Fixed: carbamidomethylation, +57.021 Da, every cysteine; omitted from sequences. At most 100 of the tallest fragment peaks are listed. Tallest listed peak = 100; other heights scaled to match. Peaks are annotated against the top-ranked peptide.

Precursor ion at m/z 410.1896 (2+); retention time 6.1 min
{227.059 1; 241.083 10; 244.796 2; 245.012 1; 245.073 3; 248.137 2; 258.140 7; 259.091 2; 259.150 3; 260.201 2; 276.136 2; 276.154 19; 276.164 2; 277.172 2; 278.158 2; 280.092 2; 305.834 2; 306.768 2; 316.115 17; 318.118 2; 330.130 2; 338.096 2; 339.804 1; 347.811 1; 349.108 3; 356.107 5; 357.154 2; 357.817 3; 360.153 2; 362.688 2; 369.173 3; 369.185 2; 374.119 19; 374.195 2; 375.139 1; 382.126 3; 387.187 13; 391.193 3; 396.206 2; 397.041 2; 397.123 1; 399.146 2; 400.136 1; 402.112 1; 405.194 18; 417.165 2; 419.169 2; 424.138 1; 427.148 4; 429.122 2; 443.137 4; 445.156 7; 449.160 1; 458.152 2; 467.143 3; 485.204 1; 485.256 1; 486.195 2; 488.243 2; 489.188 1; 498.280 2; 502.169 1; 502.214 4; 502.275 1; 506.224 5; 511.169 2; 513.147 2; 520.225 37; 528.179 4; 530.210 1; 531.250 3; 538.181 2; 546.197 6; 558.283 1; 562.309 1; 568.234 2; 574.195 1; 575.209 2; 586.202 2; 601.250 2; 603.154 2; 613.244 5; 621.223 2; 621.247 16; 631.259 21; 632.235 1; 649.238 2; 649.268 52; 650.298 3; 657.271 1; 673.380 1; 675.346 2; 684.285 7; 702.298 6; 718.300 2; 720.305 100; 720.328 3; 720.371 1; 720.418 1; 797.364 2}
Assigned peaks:
720.31,y6
649.27,y5
520.23,y4
631.26,y5-H2O
276.15,y2
374.12,internal EDE
405.19,y3
316.12,internal AED
387.19,y3-H2O
241.08,internal EE-H2O
445.16,internal AEDE
702.30,y6-H2O
356.11,internal EDE-H2O
502.21,y4-H2O
259.09,internal EE
632.24,y5-NH3
Proposed sequence: VAEDEEK, 99%
Monoisotopic mass: 818.3658 Da | Error: -1.4 ppm | Explained intensity: 62% | Cleavages seen: 5 of 6 | Observed mass: 818.365 Da | Stretches of unproven order: E6-K7

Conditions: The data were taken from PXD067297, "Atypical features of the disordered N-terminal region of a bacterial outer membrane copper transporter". Origin (species): Caulobacter vibrioides NA1000. Sample details: strain: NA1000; medium: PYE. Digestion enzyme: trypsin. Measured on timsTOF Pro.